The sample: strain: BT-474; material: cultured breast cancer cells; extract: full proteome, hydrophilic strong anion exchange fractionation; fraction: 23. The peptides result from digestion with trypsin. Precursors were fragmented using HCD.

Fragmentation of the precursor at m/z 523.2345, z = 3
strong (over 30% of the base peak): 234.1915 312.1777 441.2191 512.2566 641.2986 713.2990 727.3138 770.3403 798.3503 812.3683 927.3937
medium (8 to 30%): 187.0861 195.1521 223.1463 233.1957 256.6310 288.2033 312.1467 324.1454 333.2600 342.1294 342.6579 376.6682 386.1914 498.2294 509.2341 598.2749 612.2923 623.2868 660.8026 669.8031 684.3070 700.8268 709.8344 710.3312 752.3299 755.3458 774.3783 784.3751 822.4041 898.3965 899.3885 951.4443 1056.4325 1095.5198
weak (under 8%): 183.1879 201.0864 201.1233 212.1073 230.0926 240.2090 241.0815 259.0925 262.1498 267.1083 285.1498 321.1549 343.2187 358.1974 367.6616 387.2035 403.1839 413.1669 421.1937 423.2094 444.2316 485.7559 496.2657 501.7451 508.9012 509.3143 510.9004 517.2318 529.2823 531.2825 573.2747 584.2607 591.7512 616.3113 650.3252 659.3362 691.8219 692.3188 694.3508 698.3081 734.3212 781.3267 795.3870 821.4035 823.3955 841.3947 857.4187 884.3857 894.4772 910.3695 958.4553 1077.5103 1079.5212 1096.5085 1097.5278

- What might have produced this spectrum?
  (+43.01)-WRPEDAEEAEHR
ID confidence: high, 99%

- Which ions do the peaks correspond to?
  201.0864	internal AE
212.1073	y_3-H2O++
230.0926	b_1+
241.0815	internal EE-H2O
256.6310	y_4++
259.0925	internal EE
267.1083	internal EH
312.1467	y_5-H2O++
312.1777	y_2+
321.1549	y_5++
342.1294	internal PED
358.1974	a_2+
376.6682	y_6-H2O++
386.1914	b_2+
413.1669	internal PEDA
421.1937	y_7++
423.2094	y_3-H2O+
441.2191	y_3+
498.2294	internal RPED
512.2566	y_4+
517.2318	precursor-H2O+++
591.7512	y_10++
612.2923	b_4+
623.2868	y_5-H2O+
641.2986	y_5+
660.8026	y_11-H2O++
669.8031	y_11++
727.3138	b_5+
752.3299	y_6-H2O+
770.3403	y_6+
781.3267	b_6-NH3+
798.3503	b_6+
910.3695	b_7-NH3+
927.3937	b_7+
1056.4325	b_8+

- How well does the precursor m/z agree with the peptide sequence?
  m/z (calc) = 523.2343; error = +0.3 ppm.

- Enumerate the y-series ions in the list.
  y2, y3, y4, y5, y6, y7, y10 and y11.